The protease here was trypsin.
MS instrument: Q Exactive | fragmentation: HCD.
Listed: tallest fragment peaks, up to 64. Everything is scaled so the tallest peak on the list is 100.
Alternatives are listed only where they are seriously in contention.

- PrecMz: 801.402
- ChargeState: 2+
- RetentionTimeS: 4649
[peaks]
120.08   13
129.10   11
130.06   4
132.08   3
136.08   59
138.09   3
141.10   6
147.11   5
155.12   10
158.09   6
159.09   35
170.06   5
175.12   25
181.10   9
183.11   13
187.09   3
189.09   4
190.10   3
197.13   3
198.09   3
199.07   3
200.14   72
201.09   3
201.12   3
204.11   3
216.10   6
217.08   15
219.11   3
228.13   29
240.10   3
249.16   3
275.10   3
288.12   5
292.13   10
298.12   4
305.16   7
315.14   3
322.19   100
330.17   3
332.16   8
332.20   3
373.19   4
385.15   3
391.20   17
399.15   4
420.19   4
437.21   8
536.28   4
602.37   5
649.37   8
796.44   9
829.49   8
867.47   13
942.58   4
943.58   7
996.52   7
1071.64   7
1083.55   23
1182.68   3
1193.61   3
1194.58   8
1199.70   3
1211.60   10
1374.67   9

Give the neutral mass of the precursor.
Taking the proton mass 1.00728 off the m/z and then multiplying by 2 gives 1600.789 Da.

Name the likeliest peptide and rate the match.
1) NLYQSEAFLVDFR [near certain, 99%]

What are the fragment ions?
{"y2": 322.19, "a2": 200.14, "immonium Y": 136.08, "b2": 228.13, "y1": 175.12, "y9": 1083.55, "b3": 391.20, "int SE": 217.08, "y7": 867.47, "immonium F": 120.08, "y10": 1211.60, "int YQ": 292.13, "y6": 796.44, "y11": 1374.67, "y10-NH3": 1194.58, "y5": 649.37, "y3": 437.21, "y2-NH3": 305.16, "y8": 996.52, "int QS": 216.10, "y1-NH3": 158.09, "int SEA": 288.12, "y3-NH3": 420.19, "y4": 536.28, "int SE-CO": 189.09, "b3-H2O": 373.19, "int EA": 201.09, "int QS-H2O": 198.09, "int AF": 219.11, "int SE-H2O": 199.07, "int AFL": 332.20}

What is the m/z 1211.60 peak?
The peak at m/z 1211.60 is the ion y10, which here means the last 10 residues (QSEAFLVDFR), charge 1+.

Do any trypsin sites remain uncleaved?
Zero.

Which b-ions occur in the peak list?
b2 and b3.

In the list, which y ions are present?
y1, y2, y3, y4, y5, y6, y7, y8, y9, y10 and y11.